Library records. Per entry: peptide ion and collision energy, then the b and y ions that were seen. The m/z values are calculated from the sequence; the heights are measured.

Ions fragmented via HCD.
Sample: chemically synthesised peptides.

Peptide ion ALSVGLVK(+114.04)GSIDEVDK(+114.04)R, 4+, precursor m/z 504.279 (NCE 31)
  m/z 175.1190 intensité 14 <y1>
  m/z 185.1284 intensité 60 <b2>
  m/z 209.1321 intensité 4 <y2(2+)>
  m/z 266.6455 intensité 2 <y3(2+)>
  m/z 272.1605 intensité 14 <b3>
  m/z 316.1797 intensité 10 <y4(2+)>
  m/z 371.2289 intensité 2 <b4>
  m/z 380.7010 intensité 3 <y5(2+)>
  m/z 417.2568 intensité 68 <y2>
  m/z 438.2145 intensité 6 <y6(2+)>
  m/z 458.9039 intensité 2 <y10(3+)>
  m/z 491.9267 intensité 2 <y11(3+)>
  m/z 494.7565 intensité 7 <y7(2+)>
  m/z 529.6214 intensité 2 <y12(3+)>
  m/z 532.2838 intensité 100 <y3>
  m/z 538.2725 intensité 5 <y8(2+)>
  m/z 541.3344 intensité 7 <b6>
  m/z 566.7833 intensité 15 <y9(2+)>
  m/z 570.3428 intensité 2 <b11(2+)>
  m/z 581.6514 intensité 3 <y14(3+)>
  m/z 631.3522 intensité 57 <y4>
  m/z 640.4028 intensité 2 <b7>
  m/z 687.8522 intensité 75 <y10(2+)>
  m/z 737.3864 intensité 60 <y11(2+)>
  m/z 760.3948 intensité 37 <y5>
  m/z 793.9285 intensité 18 <y12(2+)>
  m/z 822.4392 intensité 90 <y13(2+)>
  m/z 871.9734 intensité 3 <y14(2+)>
  m/z 875.4218 intensité 64 <y6>
  m/z 915.4894 intensité 4 <y15(2+)>
  m/z 988.5058 intensité 9 <y7>
  m/z 1075.5378 intensité 12 <y8>
  m/z 1132.5593 intensité 42 <y9>
  m/z 1374.6971 intensité 3 <y10>

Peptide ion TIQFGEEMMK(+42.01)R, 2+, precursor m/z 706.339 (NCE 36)
  m/z 175.1190 intensité 25 <y1>
  m/z 215.1390 intensité 25 <b2>
  m/z 343.1976 intensité 14 <b3>
  m/z 345.2245 intensité 13 <y2>
  m/z 433.1989 intensité 2 <y6(2+)>
  m/z 476.2650 intensité 19 <y3>
  m/z 490.2660 intensité 2 <b4>
  m/z 607.3054 intensité 36 <y4>
  m/z 736.3480 intensité 41 <y5>
  m/z 865.3906 intensité 15 <y6>
  m/z 922.4121 intensité 100 <y7>
  m/z 1069.4805 intensité 92 <y8>
  m/z 1197.5391 intensité 39 <y9>

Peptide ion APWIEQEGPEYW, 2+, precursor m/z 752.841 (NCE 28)
  m/z 169.0972 intensité 3 <b2>
  m/z 205.0972 intensité 100 <y1>
  m/z 355.1765 intensité 15 <b3>
  m/z 368.1605 intensité 78 <y2>
  m/z 468.2605 intensité 13 <b4>
  m/z 594.2559 intensité 10 <y4>
  m/z 597.3031 intensité 18 <b5>
  m/z 651.2773 intensité 8 <y5>
  m/z 725.3617 intensité 17 <b6>
  m/z 780.3199 intensité 2 <y6>
  m/z 854.4043 intensité 30 <b7>
  m/z 908.3785 intensité 2 <y7>
  m/z 911.4258 intensité 37 <b8>
  m/z 1008.4785 intensité 2 <b9>
  m/z 1137.5211 intensité 73 <b10>
  m/z 1300.5845 intensité 25 <b11>

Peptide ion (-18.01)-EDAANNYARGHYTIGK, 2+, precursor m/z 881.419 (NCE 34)
  m/z 147.1128 intensité 21 <y1>
  m/z 204.1343 intensité 99 <y2>
  m/z 298.1034 intensité 33 <b3>
  m/z 317.2183 intensité 46 <y3>
  m/z 369.1405 intensité 24 <b4>
  m/z 418.2660 intensité 48 <y4>
  m/z 483.1834 intensité 11 <b5>
  m/z 581.3293 intensité 23 <y5>
  m/z 591.2578 intensité 100 <b11(2+)>
  m/z 597.2263 intensité 19 <b6>
  m/z 640.3307 intensité 4 <y11(2+)>
  m/z 672.7894 intensité 44 <b12(2+)>
  m/z 697.3522 intensité 5 <y12(2+)>
  m/z 718.3882 intensité 3 <y6>
  m/z 723.3133 intensité 55 <b13(2+)>
  m/z 732.8707 intensité 5 <y13(2+)>
  m/z 760.2897 intensité 16 <b7>
  m/z 768.3893 intensité 13 <y14(2+)>
  m/z 775.4097 intensité 8 <y7>
  m/z 779.8553 intensité 8 <b14(2+)>
  m/z 808.3660 intensité 12 <b15(2+)>
  m/z 931.5108 intensité 8 <y8>
  m/z 987.4279 intensité 19 <b9>
  m/z 1002.5479 intensité 17 <y9>
  m/z 1044.4493 intensité 24 <b10>
  m/z 1165.6113 intensité 10 <y10>
  m/z 1181.5083 intensité 46 <b11>
  m/z 1279.6542 intensité 10 <y11>
  m/z 1344.5715 intensité 18 <b12>
  m/z 1393.6971 intensité 6 <y12>
  m/z 1445.6193 intensité 11 <b13>
  m/z 1558.7034 intensité 5 <b14>